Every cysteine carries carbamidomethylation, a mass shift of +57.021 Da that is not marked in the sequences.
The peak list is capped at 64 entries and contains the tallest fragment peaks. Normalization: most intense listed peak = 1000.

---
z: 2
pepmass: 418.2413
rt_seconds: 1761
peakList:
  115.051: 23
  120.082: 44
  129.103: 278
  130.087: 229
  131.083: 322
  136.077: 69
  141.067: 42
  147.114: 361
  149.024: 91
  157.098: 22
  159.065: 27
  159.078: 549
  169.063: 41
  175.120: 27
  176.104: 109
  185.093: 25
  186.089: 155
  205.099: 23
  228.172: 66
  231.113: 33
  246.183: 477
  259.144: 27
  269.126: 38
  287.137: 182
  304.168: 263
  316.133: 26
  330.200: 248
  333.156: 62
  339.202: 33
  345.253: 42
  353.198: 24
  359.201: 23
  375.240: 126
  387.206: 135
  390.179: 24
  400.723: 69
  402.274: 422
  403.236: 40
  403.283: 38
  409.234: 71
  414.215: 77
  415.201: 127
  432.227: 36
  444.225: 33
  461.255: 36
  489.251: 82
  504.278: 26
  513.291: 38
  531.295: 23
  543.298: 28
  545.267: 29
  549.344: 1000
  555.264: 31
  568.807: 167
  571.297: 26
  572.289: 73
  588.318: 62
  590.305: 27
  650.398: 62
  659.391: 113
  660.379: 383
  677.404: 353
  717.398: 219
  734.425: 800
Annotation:
  147.11 y(1) +K
  246.18 y(2) +V
  345.25 y(3) +V
  402.27 y(4) +G
  549.34 y(5) +F
  677.40 y(6) +Q
  339.20 y(6)^2+
  734.43 y(7) +G
  159.08 b(2) +TG
  287.14 b(3) +Q
  129.10 y(1)-18
  130.09 y(1)-17
  228.17 y(2)-18
  660.38 y(6)-17
  717.40 y(7)-17
  359.20 y(7)-17^2+
  141.07 b(2)-18
  269.13 b(3)-18
  572.29 b(6)-18
  131.08 a(2)
  259.14 a(3)
  409.23 parent-18^2+
  157.10 internal GV
  186.09 internal GQ
  205.10 internal FG
  304.17 internal FGV
  333.16 internal GQF
  390.18 internal GQFG
  403.24 internal FGVV
  432.23 internal QFGV
  120.08 F immonium
Suggested sequence: TGQFGVVK 0.99
Elemental formula: C38H62N10O11
Calculated monoisotopic mass: 834.4600 Da
Mass error: +9.7 ppm
Intensity explained: 76%
Backbone bonds with an ion: 7 of 7
From protein: Tyrosine-protein kinase BTK (BTK, Q06187)
Precursor neutral mass: 834.468 Da

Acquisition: The sample material stems from Homo sapiens. Fragmentation mode: HCD.